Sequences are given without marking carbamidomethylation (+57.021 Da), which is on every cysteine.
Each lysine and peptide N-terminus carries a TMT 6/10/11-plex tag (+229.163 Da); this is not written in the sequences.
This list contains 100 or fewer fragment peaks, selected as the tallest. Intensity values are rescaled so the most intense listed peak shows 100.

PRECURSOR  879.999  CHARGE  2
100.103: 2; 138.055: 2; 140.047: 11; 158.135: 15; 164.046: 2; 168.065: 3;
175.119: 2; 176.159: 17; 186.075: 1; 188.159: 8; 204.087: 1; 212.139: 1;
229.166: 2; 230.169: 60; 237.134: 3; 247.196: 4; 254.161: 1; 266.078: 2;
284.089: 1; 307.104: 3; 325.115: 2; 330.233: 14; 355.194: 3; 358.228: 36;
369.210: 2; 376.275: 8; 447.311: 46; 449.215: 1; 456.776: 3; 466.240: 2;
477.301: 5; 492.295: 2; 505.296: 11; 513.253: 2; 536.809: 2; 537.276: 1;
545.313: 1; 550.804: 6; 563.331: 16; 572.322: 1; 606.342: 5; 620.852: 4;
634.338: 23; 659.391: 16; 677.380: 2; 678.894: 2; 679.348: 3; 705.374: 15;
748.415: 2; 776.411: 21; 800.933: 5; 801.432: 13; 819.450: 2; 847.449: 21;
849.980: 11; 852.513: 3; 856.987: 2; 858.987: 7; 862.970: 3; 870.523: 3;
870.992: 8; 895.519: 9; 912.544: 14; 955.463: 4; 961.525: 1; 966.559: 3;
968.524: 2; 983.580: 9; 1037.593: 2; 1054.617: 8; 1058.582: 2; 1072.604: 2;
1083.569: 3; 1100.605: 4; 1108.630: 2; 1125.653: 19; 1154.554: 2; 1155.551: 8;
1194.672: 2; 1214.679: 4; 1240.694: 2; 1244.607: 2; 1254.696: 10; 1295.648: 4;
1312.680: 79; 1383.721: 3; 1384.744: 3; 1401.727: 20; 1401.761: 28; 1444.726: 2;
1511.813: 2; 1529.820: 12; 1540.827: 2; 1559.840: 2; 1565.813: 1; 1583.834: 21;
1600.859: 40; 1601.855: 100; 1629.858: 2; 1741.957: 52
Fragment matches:
  230.17 whole tag
  254.16 int PR
  330.23 a1
  358.23 b1
  376.28 y1
  447.31 y2
  456.78 y6^2
  466.24 int PRPD
  477.30 a2
  492.30 y7^2
  505.30 b2
  537.28 int PRPDA
  545.31 y3-NH3
  550.80 b8^2
  563.33 y9^2
  606.34 a3
  634.34 b3
  659.39 y4
  677.38 a4
  705.37 b4
  748.42 a5
  776.41 b5
  819.45 a6
  847.45 b6
  870.99 prec-H2O^2
  895.52 y6-NH3
  912.54 y6
  966.56 y7-NH3
  983.58 y7
  1037.59 y8-NH3
  1054.62 y8
  1072.60 a8
  1083.57 b8-NH3
  1100.61 b8
  1108.63 y9-NH3
  1125.65 y9
  1254.70 y10
  1295.65 b10-NH3
  1312.68 b10
  1383.72 b11
  1384.74 y11-NH3
  1401.76 y11
Plausible peptides:
* QFEAAAPRPDAK: 99%
Mods: only the fixed ones
Molecular formula: C73[13C]8H129N19[15N]2O22
Monoisotopic mass: 1757.9830 Da
Bond coverage: 9 of 11
Protein match: VWFA domain-containing protein (NEMVEDRAFT_v1g207953, A7S7E3)
Taxon: Nematostella vectensis

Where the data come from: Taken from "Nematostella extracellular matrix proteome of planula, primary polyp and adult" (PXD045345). The sample was prepared from Nematostella vectensis. Recorded for this sample: material: decellularized mesoglea (extracellular matrix). Peptides were produced with trypsin as the protease. Acquisition was done on Q Exactive.